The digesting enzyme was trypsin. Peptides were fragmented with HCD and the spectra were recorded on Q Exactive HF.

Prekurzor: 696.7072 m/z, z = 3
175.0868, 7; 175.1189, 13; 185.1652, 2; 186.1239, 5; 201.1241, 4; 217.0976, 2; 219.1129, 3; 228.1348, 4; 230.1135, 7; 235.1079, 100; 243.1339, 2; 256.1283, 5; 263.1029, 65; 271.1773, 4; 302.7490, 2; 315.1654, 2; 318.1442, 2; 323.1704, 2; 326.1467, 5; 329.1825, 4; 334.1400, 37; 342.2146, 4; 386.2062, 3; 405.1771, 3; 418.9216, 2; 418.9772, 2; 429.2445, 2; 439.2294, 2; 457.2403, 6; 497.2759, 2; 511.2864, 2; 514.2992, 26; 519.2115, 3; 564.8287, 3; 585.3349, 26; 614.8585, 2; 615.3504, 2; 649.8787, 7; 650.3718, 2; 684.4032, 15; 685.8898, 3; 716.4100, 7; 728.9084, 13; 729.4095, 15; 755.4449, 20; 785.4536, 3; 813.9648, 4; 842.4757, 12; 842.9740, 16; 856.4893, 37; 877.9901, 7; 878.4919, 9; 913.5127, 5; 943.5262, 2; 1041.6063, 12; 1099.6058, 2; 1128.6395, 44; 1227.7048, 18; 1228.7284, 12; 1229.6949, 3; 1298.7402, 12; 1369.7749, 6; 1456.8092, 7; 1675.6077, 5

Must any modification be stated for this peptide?
Yes, carbamidomethylation on K13.

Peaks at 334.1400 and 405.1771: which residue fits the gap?
Observed 71.0371, residue mass 71.0371, matched to alanine (A).

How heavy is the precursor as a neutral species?
In daltons, 2087.100, from (m/z − 1.00728) × 3.

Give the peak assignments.
175.1189  y(1)
514.2992  y(4)
585.3349  y(5)
684.4032  y(6)
755.4449  y(7)
856.4893  y(8)
1041.6063  y(9)
1128.6395  y(10)
564.8287  y(10)++
1227.7048  y(11)
1298.7402  y(12)
649.8787  y(12)++
1369.7749  y(13)
1456.8092  y(14)
728.9084  y(14)++
785.4536  y(15)++
813.9648  y(16)++
842.4757  y(17)++
877.9901  y(18)++
913.5127  y(19)++
263.1029  b(2)
334.1400  b(3)
405.1771  b(4)
497.2759  y(4)-NH3
235.1079  a(2)
201.1241  IS internal
219.1129  FA internal
228.1348  GGI internal
230.1135  SAA internal
243.1339  IE internal
315.1654  GGIS internal
329.1825  GISA internal
729.4095  y(14)++ isotope
842.9740  y(17)++ isotope
878.4919  y(18)++ isotope

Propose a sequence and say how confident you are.
- DFAAGGISAAVSK(cam)TAVAPIER (fairly high)

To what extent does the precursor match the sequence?
The calculated m/z equals 696.7076; accordingly, the error equals -0.6 ppm.

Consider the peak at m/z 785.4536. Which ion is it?
The peak at m/z 785.4536 comes from y(15)++, that is, the last 15 residues (ISAAVSKTAVAPIER), charge 2+.

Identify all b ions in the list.
b2, b3 and b4.

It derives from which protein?
ADP,ATP carrier protein (sesB, Q26365), residues 26 to 46.